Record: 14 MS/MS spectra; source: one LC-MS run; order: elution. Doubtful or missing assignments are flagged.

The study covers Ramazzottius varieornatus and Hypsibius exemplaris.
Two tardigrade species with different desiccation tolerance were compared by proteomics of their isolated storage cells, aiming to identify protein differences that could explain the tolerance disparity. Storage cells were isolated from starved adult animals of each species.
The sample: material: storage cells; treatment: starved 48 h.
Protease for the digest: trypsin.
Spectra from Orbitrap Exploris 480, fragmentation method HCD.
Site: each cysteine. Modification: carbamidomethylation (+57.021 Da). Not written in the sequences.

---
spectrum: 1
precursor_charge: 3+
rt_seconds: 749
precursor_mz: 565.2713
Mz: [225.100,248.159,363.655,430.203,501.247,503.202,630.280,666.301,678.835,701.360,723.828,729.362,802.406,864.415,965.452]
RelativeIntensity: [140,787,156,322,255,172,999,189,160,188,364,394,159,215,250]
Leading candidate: RSADAEVTNGKDSDTK - 0.90
Chemical formula: C66H112N22O30; Calculated monoisotopic mass: 1692.7915 Da; Intensity explained: 83%; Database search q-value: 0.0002; Observed mass: 1692.792 Da
Annotated peaks:
- 248.159: y2
- 430.203: b4
- 501.247: b5
- 630.280: b6
- 666.301: b13++
- 701.360: a7
- 723.828: b14++
- 729.362: b7
- 864.415: y8
- 965.452: y9

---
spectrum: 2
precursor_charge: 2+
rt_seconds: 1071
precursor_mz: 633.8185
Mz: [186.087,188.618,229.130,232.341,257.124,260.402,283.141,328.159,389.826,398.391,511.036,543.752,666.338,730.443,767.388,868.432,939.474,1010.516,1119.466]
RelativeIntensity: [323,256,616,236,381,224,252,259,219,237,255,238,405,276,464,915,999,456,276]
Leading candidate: GGAAAATTTTTTSR - 0.90
Chemical formula: C49H87N17O22; Calculated monoisotopic mass: 1265.6212 Da; Intensity explained: 66%; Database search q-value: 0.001; Observed mass: 1265.622 Da
Annotated peaks:
- 186.087: b3
- 229.130: a4
- 257.124: b4
- 328.159: b5
- 666.338: y6
- 767.388: y7
- 868.432: y8
- 939.474: y9
- 1010.516: y10

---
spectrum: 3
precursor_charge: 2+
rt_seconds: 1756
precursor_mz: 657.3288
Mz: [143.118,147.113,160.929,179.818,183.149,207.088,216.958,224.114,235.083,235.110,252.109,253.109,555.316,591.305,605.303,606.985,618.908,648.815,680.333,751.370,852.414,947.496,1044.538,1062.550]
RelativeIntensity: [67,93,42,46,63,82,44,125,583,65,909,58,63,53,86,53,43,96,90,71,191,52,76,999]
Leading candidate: NHPITAATMTEK - 0.90
Chemical formula: C55H92N16O19S; Calculated monoisotopic mass: 1312.6445 Da; Intensity explained: 84%; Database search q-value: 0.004; Observed mass: 1312.643 Da
Annotated peaks:
- 147.113: y1
- 224.114: a2
- 235.083: b2-NH3
- 252.109: b2
- 555.316: internal-PITAAT
- 591.305: y11-H2O++
- 648.815: precursor-NH3++
- 680.333: y6
- 751.370: y7
- 852.414: y8
- 947.496: y9-H2O
- 1044.538: y10-H2O
- 1062.550: y10

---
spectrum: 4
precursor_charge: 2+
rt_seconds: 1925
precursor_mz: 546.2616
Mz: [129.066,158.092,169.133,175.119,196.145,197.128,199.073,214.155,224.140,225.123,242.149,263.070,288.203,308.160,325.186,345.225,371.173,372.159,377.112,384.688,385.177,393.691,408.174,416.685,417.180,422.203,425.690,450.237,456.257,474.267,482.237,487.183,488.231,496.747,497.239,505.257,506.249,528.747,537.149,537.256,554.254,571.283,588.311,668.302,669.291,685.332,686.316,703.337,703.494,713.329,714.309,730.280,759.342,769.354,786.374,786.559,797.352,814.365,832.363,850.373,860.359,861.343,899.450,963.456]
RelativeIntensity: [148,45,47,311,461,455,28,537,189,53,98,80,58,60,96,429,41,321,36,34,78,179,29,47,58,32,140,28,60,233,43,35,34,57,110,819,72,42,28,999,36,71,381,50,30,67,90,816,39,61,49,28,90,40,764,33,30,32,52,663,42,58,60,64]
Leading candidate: QIM(ox)DNEGLR - 0.99
Chemical formula: C43H74N14O17S; Calculated monoisotopic mass: 1090.5077 Da; Intensity explained: 69%; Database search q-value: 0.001; Observed mass: 1090.509 Da
Annotated peaks:
- 158.092: y1-NH3
- 175.119: y1
- 214.155: a2
- 224.140: b2-H2O
- 225.123: b2-NH3
- 242.149: b2
- 263.070: internal-M(ox)D
- 288.203: y2
- 325.186: b3-CH4SO
- 345.225: y3
- 371.173: b3-H2O
- 372.159: b3-NH3
- 377.112: internal-M(ox)DN
- 393.691: y7-CH4SO++
- 416.685: y7-H2O++
- 417.180: y7-NH3++
- 425.690: y7++
- 456.257: y4-H2O
- 474.267: y4
- 482.237: y8++
- 487.183: b4-NH3
- 537.256: precursor-H2O++
- 554.254: b5-CH4SO
- 571.283: y5-NH3
- 588.311: y5
- 685.332: y6-H2O
- 686.316: y6-NH3
- 703.337: y6
- 786.374: y7-CH4SO
- 832.363: y7-H2O
- 850.373: y7
- 963.456: y8

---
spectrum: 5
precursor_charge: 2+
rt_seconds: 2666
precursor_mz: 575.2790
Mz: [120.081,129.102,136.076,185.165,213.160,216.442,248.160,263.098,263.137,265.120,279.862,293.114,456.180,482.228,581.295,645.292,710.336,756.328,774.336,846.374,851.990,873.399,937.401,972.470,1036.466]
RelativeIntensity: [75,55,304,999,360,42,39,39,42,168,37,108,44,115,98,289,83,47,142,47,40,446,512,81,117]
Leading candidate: IVYEYSM(ox)TK - 0.99
Chemical formula: C52H80N10O17S; Calculated monoisotopic mass: 1148.5424 Da; Intensity explained: 93%; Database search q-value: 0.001; Observed mass: 1148.543 Da
Annotated peaks:
- 129.102: y1-H2O
- 136.076: immonium Y
- 185.165: a2
- 213.160: b2
- 248.160: y2
- 265.120: internal-YE-CO
- 293.114: internal-YE
- 456.180: internal-YEY
- 482.228: y4
- 581.295: y5-CH4SO
- 645.292: y5
- 710.336: y6-CH4SO
- 756.328: y6-H2O
- 774.336: y6
- 873.399: y7-CH4SO
- 937.401: y7
- 972.470: y8-CH4SO
- 1036.466: y8

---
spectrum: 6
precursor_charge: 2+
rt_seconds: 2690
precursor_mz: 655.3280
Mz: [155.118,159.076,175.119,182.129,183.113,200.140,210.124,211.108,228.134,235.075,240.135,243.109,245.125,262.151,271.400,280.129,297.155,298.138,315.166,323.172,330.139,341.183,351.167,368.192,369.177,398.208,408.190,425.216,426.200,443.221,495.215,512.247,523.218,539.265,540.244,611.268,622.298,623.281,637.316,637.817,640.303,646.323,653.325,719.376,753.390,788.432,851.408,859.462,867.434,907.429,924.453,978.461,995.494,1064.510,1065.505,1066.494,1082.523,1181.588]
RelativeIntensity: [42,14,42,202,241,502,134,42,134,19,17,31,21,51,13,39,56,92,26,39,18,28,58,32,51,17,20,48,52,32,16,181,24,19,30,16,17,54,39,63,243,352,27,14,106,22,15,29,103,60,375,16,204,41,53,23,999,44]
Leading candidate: QVSAGNIQSYSR - 0.99
Chemical formula: C54H88N18O20; Calculated monoisotopic mass: 1308.6422 Da; Intensity explained: 82%; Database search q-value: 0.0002; Observed mass: 1308.641 Da
Annotated peaks:
- 159.076: internal-SA
- 175.119: y1
- 200.140: a2
- 210.124: b2-H2O
- 211.108: b2-NH3
- 228.134: b2
- 243.109: internal-AGN
- 245.125: y2-NH3
- 262.151: y2
- 297.155: b3-H2O
- 298.138: b3-NH3
- 315.166: b3
- 330.139: internal-SAGN
- 368.192: b4-H2O
- 369.177: b4-NH3
- 408.190: y3-NH3
- 425.216: y3
- 426.200: b5-NH3
- 443.221: b5
- 495.215: y4-NH3
- 512.247: y4
- 540.244: b6-NH3
- 622.298: y5-H2O
- 623.281: y5-NH3
- 640.303: y5
- 646.323: precursor-H2O++
- 653.325: b7-NH3
- 753.390: y6
- 867.434: y7
- 907.429: y8-NH3
- 924.453: y8
- 978.461: y9-NH3
- 995.494: y9
- 1064.510: y10-H2O
- 1065.505: y10-NH3
- 1082.523: y10
- 1181.588: y11

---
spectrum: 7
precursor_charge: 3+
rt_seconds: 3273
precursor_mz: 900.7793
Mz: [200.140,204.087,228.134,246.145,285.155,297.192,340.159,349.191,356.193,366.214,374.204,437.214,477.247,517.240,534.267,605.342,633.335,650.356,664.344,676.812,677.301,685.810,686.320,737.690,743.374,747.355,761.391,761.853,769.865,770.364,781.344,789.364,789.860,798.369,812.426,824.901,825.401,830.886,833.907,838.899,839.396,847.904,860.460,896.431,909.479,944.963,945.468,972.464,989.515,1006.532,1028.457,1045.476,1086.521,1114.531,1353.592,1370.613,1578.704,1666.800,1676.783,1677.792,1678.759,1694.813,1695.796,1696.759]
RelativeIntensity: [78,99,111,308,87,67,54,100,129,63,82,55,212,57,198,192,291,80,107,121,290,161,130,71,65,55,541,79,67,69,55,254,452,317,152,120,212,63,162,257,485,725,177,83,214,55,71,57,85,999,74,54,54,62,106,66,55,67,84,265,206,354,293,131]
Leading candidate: QQHDTLGQHGPGNPAGVPPPGQGVQVQ - 0.90
Chemical formula: C115H178N38O38; Calculated monoisotopic mass: 2699.3164 Da; Intensity explained: 66%; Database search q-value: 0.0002; Observed mass: 2699.316 Da
Annotated peaks:
- 228.134: y2-H2O
- 246.145: y2
- 285.155: internal-QGV
- 340.159: internal-GNPA
- 356.193: y3-H2O
- 374.204: y3
- 437.214: internal-PGNPA
- 477.247: internal-PPPGQ
- 534.267: internal-PPPGQG
- 676.812: b13-H2O++
- 677.301: b13-NH3++
- 685.810: b13++
- 769.865: b15++
- 770.364: b15++ isotope
- 789.364: b16-H2O++
- 789.860: b16-NH3++
- 798.369: b16++
- 812.426: y8
- 838.899: b17-H2O++
- 839.396: b17-NH3++
- 847.904: b17++
- 896.431: b18++
- 909.479: y9
- 944.963: b19++
- 945.468: b19++ isotope
- 1006.532: y10
- 1028.457: b9-NH3
- 1045.476: b9
- 1114.531: b23++
- 1353.592: b13-NH3
- 1370.613: b13
- 1578.704: b16-NH3
- 1666.800: a17
- 1676.783: b17-H2O
- 1677.792: b17-NH3
- 1694.813: b17

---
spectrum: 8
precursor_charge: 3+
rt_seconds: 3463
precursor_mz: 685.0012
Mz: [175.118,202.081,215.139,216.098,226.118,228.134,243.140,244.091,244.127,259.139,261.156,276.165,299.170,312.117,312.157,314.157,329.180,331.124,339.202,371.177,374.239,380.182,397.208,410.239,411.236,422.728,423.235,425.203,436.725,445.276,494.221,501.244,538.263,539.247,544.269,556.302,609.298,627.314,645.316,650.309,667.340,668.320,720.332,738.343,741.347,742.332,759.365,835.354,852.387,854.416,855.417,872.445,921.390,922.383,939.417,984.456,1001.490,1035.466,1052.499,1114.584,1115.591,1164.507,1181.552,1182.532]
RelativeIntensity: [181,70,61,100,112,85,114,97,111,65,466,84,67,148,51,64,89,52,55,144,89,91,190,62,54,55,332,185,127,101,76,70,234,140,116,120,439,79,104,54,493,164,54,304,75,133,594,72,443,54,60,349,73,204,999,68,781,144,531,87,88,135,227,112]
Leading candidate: KAESQTNIEISNEADFTR - 0.99
Chemical formula: C85H137N25O34; Calculated monoisotopic mass: 2051.9760 Da; Intensity explained: 72%; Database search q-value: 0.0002; Observed mass: 2051.982 Da
Annotated peaks:
- 175.118: y1
- 202.081: internal-SN
- 216.098: internal-SQ
- 228.134: internal-NI
- 244.091: internal-NE
- 259.139: y2-NH3
- 276.165: y2
- 312.157: b3-NH3
- 314.157: b6-H2O++
- 329.180: b3
- 331.124: internal-SNE
- 371.177: b7-H2O++
- 380.182: b7++
- 423.235: y3
- 436.725: b8++
- 501.244: b9++
- 538.263: y4
- 544.269: b5
- 609.298: y5
- 627.314: b6-H2O
- 645.316: b6
- 720.332: y6-H2O
- 738.343: y6
- 741.347: b7-H2O
- 742.332: b7-NH3
- 759.365: b7
- 835.354: y7-NH3
- 852.387: y7
- 855.417: b8-NH3
- 872.445: b8
- 921.390: y8-H2O
- 922.383: y8-NH3
- 939.417: y8
- 984.456: b9-NH3
- 1001.490: b9
- 1035.466: y9-NH3
- 1052.499: y9
- 1114.584: b10
- 1115.591: b10 isotope
- 1164.507: y10-NH3
- 1181.552: y10

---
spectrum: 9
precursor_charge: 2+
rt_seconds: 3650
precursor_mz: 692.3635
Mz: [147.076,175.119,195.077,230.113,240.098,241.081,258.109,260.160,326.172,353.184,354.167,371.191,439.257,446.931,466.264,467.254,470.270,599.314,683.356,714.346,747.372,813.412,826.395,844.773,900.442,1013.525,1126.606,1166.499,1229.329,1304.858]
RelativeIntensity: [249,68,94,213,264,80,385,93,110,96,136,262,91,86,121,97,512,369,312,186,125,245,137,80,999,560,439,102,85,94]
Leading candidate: QEIISVDEPPTR - 0.90
Chemical formula: C59H98N16O22; Calculated monoisotopic mass: 1382.7042 Da; Intensity explained: 80%; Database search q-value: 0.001; Observed mass: 1382.712 Da
Annotated peaks:
- 175.119: y1
- 230.113: a2
- 240.098: b2-H2O
- 241.081: b2-NH3
- 258.109: b2
- 353.184: b3-H2O
- 354.167: b3-NH3
- 371.191: b3
- 466.264: b4-H2O
- 467.254: b4-NH3
- 470.270: y4
- 599.314: y5
- 683.356: precursor-H2O++
- 714.346: y6
- 813.412: y7
- 900.442: y8
- 1013.525: y9
- 1126.606: y10

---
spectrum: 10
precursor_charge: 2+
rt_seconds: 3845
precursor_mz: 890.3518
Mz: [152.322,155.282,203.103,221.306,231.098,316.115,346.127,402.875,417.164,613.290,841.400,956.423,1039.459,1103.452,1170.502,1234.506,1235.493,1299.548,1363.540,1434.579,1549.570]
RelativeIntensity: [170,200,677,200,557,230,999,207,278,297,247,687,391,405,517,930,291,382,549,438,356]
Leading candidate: TEDAEMM(ox)DLDDSTYK - 0.98
Chemical formula: C71H110N16O33S2; Calculated monoisotopic mass: 1778.6863 Da; Intensity explained: 84%; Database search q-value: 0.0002; Observed mass: 1778.689 Da
Annotated peaks:
- 203.103: a2
- 231.098: b2
- 316.115: internal-EDA
- 346.127: b3
- 417.164: b4
- 613.290: y5
- 841.400: y7
- 956.423: y8
- 1039.459: y9-CH4SO
- 1103.452: y9
- 1170.502: y10-CH4SO
- 1234.506: y10
- 1299.548: y11-CH4SO
- 1363.540: y11
- 1434.579: y12

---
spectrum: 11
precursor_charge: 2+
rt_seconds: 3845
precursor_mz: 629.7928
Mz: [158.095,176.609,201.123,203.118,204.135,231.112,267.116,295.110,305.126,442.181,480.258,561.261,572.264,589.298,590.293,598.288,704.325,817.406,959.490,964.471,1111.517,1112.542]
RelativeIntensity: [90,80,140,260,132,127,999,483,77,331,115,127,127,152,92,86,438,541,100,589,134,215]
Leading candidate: M(ox)FFLDQQEGK - 0.60; alternatively M(ox)FFIDQQEGK - 0.35
Leucine and isoleucine cannot be told apart here.
Observed mass: 1257.571 Da
Annotated peaks (best match):
- 204.135: y2
- 231.112: b2-CH4SO
- 267.116: a2
- 295.110: b2
- 442.181: b3
- 572.264: y5-NH3
- 589.298: y5
- 704.325: y6
- 817.406: y7
- 964.471: y8

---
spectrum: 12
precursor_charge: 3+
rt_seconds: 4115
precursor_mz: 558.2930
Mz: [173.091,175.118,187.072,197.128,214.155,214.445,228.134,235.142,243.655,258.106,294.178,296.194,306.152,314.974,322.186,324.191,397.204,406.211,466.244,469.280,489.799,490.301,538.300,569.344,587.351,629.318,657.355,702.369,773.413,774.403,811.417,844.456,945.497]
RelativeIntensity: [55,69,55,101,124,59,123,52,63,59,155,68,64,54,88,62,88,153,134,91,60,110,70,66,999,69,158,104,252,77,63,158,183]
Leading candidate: QIVQCVTAADPTTLR - 0.99
Chemical formula: C70H121N21O24S; Calculated monoisotopic mass: 1671.8614 Da; Intensity explained: 68%; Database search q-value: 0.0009; Observed mass: 1671.857 Da
Annotated peaks:
- 173.091: internal-TA
- 175.118: y1
- 187.072: internal-AD
- 214.155: a2
- 228.134: internal-VQ
- 258.106: internal-AAD
- 294.178: y5++
- 324.191: b3-NH3
- 469.280: b4
- 490.301: y4
- 569.344: y5-H2O
- 587.351: y5
- 629.318: b5
- 702.369: y6
- 773.413: y7
- 811.417: b7-H2O
- 844.456: y8
- 945.497: y9

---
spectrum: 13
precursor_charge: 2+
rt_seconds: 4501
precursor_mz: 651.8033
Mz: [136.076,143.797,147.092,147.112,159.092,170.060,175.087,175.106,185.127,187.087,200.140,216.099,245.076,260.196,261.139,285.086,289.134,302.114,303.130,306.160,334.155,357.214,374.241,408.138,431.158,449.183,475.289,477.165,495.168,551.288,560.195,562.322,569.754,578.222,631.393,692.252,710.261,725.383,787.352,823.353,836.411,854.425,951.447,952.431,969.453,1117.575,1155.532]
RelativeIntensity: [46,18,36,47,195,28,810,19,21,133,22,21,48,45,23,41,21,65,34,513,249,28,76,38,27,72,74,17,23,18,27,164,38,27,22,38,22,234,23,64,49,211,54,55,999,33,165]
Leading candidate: FWDEYSTNIK - 0.99
Chemical formula: C61H83N13O19; Calculated monoisotopic mass: 1301.5928 Da; Intensity explained: 71%; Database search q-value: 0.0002; Observed mass: 1301.592 Da
Annotated peaks:
- 136.076: immonium Y
- 147.112: y1
- 159.092: immonium W
- 216.099: internal-TN
- 245.076: internal-DE
- 260.196: y2
- 302.114: internal-WD
- 303.130: internal-STN
- 306.160: a2
- 334.155: b2
- 357.214: y3-NH3
- 374.241: y3
- 408.138: internal-DEY
- 431.158: internal-WDE
- 449.183: b3
- 475.289: y4
- 562.322: y5
- 569.754: y9-NH3++
- 578.222: b4
- 725.383: y6
- 836.411: y7-H2O
- 854.425: y7
- 951.447: y8-H2O
- 952.431: y8-NH3
- 969.453: y8
- 1155.532: y9

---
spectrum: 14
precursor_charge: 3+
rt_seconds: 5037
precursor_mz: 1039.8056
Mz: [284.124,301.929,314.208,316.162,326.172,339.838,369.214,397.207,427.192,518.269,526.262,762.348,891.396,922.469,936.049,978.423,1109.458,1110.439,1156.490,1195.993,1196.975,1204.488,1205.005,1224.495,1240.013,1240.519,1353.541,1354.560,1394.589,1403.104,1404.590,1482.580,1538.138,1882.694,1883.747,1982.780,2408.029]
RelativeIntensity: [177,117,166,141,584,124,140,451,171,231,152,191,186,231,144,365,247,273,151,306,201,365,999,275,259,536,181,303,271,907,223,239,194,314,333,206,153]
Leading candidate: SIIPDIAPSNQVGSEQQEDMSEEDSHFK - 0.90
Chemical formula: C130H201N35O52S; Calculated monoisotopic mass: 3116.3881 Da; Intensity explained: 41%; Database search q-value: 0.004; Observed mass: 3116.395 Da
Annotated peaks:
- 314.208: b3
- 326.172: internal-IPD
- 369.214: internal-IAPS
- 518.269: y4
- 526.262: internal-PSNQV
- 762.348: y6
- 891.396: y7
- 978.423: y8
- 1109.458: y9
- 1195.993: y21-NH3++
- 1204.488: y21++
- 1224.495: y10
- 1240.013: y22++
- 1240.519: y22++ isotope
- 1353.541: y11
- 2408.029: y21